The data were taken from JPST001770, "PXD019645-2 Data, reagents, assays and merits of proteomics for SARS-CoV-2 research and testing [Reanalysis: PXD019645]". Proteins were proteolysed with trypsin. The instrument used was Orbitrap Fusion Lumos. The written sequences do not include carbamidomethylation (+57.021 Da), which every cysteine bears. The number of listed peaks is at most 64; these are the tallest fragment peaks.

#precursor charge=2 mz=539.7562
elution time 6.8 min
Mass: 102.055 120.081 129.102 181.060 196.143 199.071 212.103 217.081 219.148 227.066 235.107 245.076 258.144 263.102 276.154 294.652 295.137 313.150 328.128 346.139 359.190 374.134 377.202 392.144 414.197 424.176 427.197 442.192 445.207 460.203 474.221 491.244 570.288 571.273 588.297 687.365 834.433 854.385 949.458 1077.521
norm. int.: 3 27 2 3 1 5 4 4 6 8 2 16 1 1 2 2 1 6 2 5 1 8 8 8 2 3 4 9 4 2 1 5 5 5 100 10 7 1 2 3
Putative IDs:
1. EDFVPNTEK, firm, 99%
Modifications: none; Calculated mass: 1077.4979 Da; Bonds covered: 7 of 8; Measured neutral mass: 1077.498 Da; Order not shown by the fragments: E8-K9
Explained peaks: 102.06 (a1) | 120.08 (imm(F)) | 129.10 (y1-H2O) | 212.10 (int PN) | 217.08 (a2) | 227.07 (b2-H2O) | 235.11 (int DF-CO) | 245.08 (b2) | 258.14 (y2-H2O) | 263.10 (int DF) | 276.15 (y2) | 294.65 (y5^2) | 295.14 (int PNT-H2O) | 313.15 (int PNT) | 359.19 (y3-H2O) | 374.13 (b3-H2O) | 377.20 (y3) | 392.14 (b3) | 442.19 (int PNTE) | 474.22 (y4-NH3) | 491.24 (y4) | 570.29 (y5-H2O) | 571.27 (y5-NH3) | 588.30 (y5) | 687.37 (y6) | 834.43 (y7) | 949.46 (y8)